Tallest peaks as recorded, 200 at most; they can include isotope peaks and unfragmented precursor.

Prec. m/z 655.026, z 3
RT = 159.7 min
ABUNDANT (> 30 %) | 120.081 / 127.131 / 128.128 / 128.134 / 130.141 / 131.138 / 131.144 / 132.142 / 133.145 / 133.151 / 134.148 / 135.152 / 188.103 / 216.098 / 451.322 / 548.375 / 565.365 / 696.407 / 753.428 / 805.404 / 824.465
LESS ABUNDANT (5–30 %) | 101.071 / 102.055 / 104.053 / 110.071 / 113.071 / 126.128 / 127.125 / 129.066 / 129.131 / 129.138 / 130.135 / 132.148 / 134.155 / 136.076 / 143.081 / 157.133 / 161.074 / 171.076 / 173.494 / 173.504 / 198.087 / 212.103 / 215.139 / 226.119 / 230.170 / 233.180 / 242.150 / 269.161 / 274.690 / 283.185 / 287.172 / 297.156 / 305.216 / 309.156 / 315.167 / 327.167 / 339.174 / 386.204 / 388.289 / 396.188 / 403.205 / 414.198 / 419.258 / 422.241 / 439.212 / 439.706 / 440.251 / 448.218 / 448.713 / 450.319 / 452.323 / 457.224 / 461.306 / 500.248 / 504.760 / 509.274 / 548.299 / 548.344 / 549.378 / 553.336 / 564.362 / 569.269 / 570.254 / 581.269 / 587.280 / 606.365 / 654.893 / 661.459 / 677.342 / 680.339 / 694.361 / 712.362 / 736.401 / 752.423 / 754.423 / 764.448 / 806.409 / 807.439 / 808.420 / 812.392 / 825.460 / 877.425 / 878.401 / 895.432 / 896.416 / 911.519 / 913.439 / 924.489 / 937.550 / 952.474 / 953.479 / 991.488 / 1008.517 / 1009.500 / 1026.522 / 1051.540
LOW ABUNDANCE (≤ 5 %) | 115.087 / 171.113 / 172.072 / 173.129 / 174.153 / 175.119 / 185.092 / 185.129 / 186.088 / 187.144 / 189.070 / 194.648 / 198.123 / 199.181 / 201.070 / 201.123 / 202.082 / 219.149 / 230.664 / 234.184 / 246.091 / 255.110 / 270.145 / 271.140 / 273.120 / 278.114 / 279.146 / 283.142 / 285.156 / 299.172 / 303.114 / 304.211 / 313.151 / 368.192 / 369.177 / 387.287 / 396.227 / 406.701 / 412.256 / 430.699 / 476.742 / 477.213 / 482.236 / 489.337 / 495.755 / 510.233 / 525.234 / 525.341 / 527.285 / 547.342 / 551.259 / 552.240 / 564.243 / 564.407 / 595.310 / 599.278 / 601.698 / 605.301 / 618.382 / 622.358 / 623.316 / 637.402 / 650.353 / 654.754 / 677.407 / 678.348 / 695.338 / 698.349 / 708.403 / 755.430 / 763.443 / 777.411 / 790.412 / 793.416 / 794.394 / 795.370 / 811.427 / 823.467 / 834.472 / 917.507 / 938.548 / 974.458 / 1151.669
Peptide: NTVANSPQTLLAGMNK(+304.21)
Reliability: 99%
Formula: C77[13C]7H144N22[15N]2O27S | Share of listed intensity explained: 66% | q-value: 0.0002 | From protein: ATP-binding cassette sub-family E member 1 (Abce1, P61222) | Location: 542-557 | Species: Mus musculus
Peak labels:
- imm Q, 101.071
- imm M, 104.053
- reporter ion, 126.128
- reporter ion, 127.125
- reporter ion, 127.131
- reporter ion, 128.128
- reporter ion, 128.134
- internal AG, 129.066
- reporter ion, 129.131
- reporter ion, 129.138
- reporter ion, 130.135
- reporter ion, 130.141
- reporter ion, 131.138
- reporter ion, 131.144
- reporter ion, 132.142
- reporter ion, 132.148
- reporter ion, 133.145
- reporter ion, 133.151
- reporter ion, 134.148
- reporter ion, 134.155
- reporter ion, 135.152
- internal LA-CO, 157.133
- internal GM-CO, 161.074
- internal VA, 171.113
- internal TV-CO, 173.129
- internal SP, 185.092
- internal LA, 185.129
- internal AN, 186.088
- internal TL-CO, 187.144
- a2, 188.103
- internal GM, 189.070
- b2-H2O, 198.087
- internal PQ-CO, 198.123
- internal TV, 201.123
- internal NS, 202.082
- internal TL, 215.139
- b2, 216.098
- internal PQ, 226.119
- internal LAG, 242.150
- internal MN, 246.091
- internal ANS-H2O, 255.110
- internal ANS, 273.120
- y2++, 283.185
- internal VAN, 285.156
- a3, 287.172
- b3-H2O, 297.156
- internal GMN, 303.114
- whole tag, 305.216
- internal PQT-H2O, 309.156
- internal SPQ, 313.151
- b3, 315.167
- internal PQT, 327.167
- b4-H2O, 368.192
- b4-NH3, 369.177
- b4, 386.204
- internal SPQT, 414.198
- internal PQTL, 440.251
- y1, 451.322
- y1 isotope, 452.323
- b5-H2O, 482.236
- b5, 500.248
- internal PQTLL, 553.336
- y2, 565.365
- b6-H2O, 569.269
- b6-NH3, 570.254
- b6, 587.280
- y3, 696.407
- y4-NH3, 736.401
- y4, 753.428
- b8-NH3, 795.370
- y5-NH3, 807.439
- b8, 812.392
- y5, 824.465
- b9-H2O, 895.432
- b9-NH3, 896.416
- b9, 913.439
- y6, 937.550
- y6 isotope, 938.548
- b10-H2O, 1008.517
- b10-NH3, 1009.500
- b10, 1026.522

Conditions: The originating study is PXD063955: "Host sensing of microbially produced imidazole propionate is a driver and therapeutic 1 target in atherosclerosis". This one is from Mus musculus. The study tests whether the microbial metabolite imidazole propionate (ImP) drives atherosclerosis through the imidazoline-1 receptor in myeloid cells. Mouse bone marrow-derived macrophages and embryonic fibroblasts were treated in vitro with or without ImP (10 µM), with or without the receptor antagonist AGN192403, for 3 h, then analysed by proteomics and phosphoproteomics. Enzyme: trypsin. For these measurements the instrument was Orbitrap Fusion and fragmentation was done by HCD.